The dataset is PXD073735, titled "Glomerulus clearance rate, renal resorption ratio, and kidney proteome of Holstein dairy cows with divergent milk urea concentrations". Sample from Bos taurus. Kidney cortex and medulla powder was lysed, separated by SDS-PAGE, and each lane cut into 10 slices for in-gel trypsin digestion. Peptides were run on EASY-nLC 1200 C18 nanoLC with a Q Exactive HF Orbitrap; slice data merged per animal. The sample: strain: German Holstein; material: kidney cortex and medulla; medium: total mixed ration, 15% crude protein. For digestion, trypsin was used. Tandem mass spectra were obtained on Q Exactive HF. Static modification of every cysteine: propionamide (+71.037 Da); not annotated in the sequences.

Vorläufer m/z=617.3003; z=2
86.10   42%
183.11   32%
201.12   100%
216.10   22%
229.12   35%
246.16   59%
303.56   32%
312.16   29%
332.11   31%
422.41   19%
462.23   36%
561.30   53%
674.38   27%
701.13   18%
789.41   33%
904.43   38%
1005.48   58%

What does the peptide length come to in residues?
The peptide is 11 residues long.

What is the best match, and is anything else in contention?
EVTDDLVTDAR
ID confidence: 99%
Alternatives: none

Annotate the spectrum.
- 86.10: imm. L/I
- 201.12: a2
- 229.12: b2
- 246.16: y2
- 312.16: b3-H2O
- 332.11: TDD internal
- 462.23: y4
- 561.30: y5
- 674.38: y6
- 789.41: y7
- 904.43: y8
- 1005.48: y9

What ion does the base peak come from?
Peak at m/z 201.12, assigned a2: the first 2 residues (EV), charge 1+, minus CO.

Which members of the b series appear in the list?
b2.